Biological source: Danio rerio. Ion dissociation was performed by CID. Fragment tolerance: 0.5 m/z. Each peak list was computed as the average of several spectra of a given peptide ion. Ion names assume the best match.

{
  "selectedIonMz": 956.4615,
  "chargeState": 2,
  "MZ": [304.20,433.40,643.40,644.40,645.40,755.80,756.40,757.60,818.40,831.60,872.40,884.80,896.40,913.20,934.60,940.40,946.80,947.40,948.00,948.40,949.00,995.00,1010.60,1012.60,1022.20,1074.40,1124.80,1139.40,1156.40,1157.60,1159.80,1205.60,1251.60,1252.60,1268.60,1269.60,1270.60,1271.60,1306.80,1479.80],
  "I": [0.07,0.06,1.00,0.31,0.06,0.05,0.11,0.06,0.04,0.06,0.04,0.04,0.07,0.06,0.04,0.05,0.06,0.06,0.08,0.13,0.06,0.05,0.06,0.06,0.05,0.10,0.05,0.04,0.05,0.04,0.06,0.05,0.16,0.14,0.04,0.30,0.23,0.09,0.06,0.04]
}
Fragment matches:
m/z 304.20: y_2 +ER
m/z 433.40: y_3 +E
m/z 643.40: y_5 +PL
m/z 756.40: y_6 +I
m/z 1012.60: y_8 +QQ
m/z 1159.80: y_9 +M[Oxidation]
m/z 1306.80: y_10 +F
m/z 1156.40: b_9
m/z 1269.60: b_10 +I
m/z 1479.80: b_12 +PL
m/z 1010.60: b_8-H2O
m/z 1139.40: b_9-NH3
m/z 1251.60: b_10-H2O
m/z 872.40: a_7
m/z 948.40: prec-NH3++
m/z 644.40: y_5 M+1
m/z 757.60: y_6 M+1
m/z 1157.60: b_9 M+1
m/z 1270.60: b_10 M+1
Plausible peptides:
* LEDFTFM[Oxidation]QQIPLEER: near certain
Modified residues: oxidation on M7
Molecular formula: C85H130N20O28S
Intensity explained: 69%
Cleavages seen: 7 of 14